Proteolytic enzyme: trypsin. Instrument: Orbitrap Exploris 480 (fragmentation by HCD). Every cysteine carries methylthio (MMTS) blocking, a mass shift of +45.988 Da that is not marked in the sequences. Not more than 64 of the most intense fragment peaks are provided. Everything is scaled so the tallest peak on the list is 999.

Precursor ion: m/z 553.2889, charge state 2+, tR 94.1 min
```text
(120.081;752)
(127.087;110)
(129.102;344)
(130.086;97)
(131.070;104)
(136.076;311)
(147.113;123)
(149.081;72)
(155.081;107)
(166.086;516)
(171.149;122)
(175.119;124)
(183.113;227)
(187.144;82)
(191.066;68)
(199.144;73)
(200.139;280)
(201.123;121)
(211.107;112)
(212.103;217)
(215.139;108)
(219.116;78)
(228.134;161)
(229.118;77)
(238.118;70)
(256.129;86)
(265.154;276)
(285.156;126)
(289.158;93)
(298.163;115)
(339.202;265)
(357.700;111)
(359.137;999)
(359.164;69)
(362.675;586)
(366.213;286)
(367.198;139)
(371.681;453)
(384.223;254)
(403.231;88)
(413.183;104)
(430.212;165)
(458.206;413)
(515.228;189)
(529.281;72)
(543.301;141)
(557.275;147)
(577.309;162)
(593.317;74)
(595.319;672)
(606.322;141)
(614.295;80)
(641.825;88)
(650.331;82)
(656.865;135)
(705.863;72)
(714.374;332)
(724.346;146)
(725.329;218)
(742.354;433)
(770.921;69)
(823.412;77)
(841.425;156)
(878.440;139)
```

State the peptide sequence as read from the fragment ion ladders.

The precursor m/z of 553.2889 at charge 2+ translates to a neutral mass of 1104.563 Da.

In the y series, reading runs from the C-terminus and begins at water plus a proton (19.018):
y1 166.086: +147.068 = F
y2 265.154: +99.068 = V
y ion 878.440: +613.286 = a gap, not read here
Subtracting the last y ion from MH+: 227.13 = tentatively A + R, or L/I + N, or Q + V, order unknown

b ladder from the N-terminus, baseline proton = 1.007:
b2 228.134: +227.127 = tentatively A + R, or L/I + N, or Q + V, order unknown
b3 285.156: +57.022 = G
b4 384.223: +99.067 = V
b6 595.319: +211.096 = tentatively N + P, order unknown
b7 742.354: +147.035 = M(+15.99)
b8 841.425: +99.071 = V
From the last b ion up to MH+ less water: 246.13 = tentatively F + V, order unknown

The steps fix [gap 227.127]GV[gap 211.096]M[+15.9949]VVF, where a mass stands for residues that they leave open.

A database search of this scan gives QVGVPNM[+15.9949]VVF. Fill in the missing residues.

227.127 Da is QV, whose residues add up to 227.127.
211.096 Da is PN, whose residues add up to 211.096.
Total: 1104.564 Da calculated, 1104.563 Da from the precursor.

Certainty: very high, 99%
Interpreted peaks: 359.137 is internal PNM[+15.9949] | 120.081 is imm F | 595.319 is b6 | 166.086 is y1 | 742.354 is b7 | 458.206 is internal VPNM[+15.9949] | 366.213 is b4-H2O | 200.139 is a2 | 265.154 is y2 | 384.223 is b4 | 725.329 is b7-NH3 | 577.309 is b6-H2O | 228.134 is b2 | 841.425 is b8 | 557.275 is internal PNM[+15.9949]VV | 724.346 is b7-H2O | 367.198 is b4-NH3 | 878.440 is y8 | 285.156 is b3 | 211.107 is b2-NH3 | 823.412 is b8-H2O